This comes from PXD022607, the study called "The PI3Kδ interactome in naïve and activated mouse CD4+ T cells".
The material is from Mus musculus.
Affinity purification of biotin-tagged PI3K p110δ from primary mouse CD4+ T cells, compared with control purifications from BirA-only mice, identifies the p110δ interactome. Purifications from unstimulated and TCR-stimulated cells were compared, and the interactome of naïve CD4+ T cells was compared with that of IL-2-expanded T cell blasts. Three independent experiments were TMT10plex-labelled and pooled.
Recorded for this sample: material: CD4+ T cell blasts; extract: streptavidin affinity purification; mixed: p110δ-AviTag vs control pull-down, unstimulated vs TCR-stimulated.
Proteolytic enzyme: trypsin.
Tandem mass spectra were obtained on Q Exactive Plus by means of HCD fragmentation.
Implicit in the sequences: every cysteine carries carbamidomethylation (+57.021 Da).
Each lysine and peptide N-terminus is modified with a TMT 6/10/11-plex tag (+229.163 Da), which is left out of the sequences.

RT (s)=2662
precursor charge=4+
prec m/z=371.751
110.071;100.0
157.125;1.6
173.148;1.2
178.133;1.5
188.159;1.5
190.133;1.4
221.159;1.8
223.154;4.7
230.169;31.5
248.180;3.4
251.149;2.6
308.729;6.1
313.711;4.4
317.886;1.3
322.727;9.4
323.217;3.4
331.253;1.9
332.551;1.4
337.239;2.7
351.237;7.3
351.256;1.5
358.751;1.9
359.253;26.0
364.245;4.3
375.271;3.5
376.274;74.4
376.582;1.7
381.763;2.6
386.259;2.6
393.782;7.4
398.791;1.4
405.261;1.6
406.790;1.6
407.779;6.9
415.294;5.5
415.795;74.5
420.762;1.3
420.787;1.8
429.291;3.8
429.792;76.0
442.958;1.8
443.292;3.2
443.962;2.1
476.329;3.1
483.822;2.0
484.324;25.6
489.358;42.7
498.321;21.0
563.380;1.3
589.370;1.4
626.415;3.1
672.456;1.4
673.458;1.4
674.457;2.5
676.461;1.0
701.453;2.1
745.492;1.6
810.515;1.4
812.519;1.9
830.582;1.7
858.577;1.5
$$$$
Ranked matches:
  GKTLHIK: 95%
Elemental formula: C60[13C]12H125N14[15N]3O15
Calculated monoisotopic mass: 1482.9855 Da
Matched intensity: 62%
Cleavages seen: 5 of 6
Observed mass: 1482.975 Da
Peak assignments: immonium H (110.071), internal-LH-CO (223.154), tag ion (230.169), internal-LH (251.149), y3²⁺ (313.711), b2²⁺ (322.727), b5³⁺ (332.551), b3-H2O²⁺ (364.245), y1 (376.274), b4-H2O²⁺ (420.787), b4²⁺ (429.792), y2 (489.358), b5²⁺ (498.321), y3 (626.415), b3 (745.492), a4 (830.582), b4 (858.577)